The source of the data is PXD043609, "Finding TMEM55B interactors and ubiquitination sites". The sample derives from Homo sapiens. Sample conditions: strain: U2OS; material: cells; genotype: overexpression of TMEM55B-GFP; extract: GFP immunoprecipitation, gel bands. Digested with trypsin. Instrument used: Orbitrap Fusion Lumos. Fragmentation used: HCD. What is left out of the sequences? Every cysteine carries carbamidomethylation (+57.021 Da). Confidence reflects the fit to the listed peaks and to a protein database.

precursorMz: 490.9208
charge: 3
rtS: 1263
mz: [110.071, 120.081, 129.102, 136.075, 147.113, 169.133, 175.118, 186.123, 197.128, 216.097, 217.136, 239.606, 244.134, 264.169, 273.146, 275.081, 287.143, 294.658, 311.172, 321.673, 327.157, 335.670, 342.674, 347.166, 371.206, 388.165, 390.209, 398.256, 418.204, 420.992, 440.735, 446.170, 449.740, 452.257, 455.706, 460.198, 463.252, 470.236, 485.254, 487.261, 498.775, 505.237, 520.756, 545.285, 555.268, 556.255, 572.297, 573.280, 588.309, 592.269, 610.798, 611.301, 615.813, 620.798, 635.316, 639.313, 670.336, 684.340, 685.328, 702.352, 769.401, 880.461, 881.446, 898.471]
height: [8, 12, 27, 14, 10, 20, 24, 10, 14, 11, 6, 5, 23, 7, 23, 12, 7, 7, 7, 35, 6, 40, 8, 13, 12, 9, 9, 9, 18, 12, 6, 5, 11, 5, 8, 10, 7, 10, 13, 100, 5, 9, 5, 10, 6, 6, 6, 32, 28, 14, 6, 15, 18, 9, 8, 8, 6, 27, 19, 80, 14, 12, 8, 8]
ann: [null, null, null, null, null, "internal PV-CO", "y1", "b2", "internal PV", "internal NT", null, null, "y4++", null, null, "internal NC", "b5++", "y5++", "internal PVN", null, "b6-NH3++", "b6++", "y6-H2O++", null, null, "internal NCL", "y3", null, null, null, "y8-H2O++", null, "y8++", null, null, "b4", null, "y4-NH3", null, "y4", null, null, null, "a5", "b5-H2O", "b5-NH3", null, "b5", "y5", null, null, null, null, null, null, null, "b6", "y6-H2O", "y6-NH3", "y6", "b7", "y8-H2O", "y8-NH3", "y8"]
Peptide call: GKNCLPVNTPQSR
Assignment confidence: almost certain
Other candidates: -
Theoretical neutral mass: 1469.7409 Da
Error: -0.2 ppm
Intensity explained: 63%
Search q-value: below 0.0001
From protein: Transmembrane protein 131-like (TMEM131L, A2VDJ0)
Protein positions: 947-959
Organism: Homo sapiens
Stretches of unproven order: G1-K2, N3-C4, Q11-S12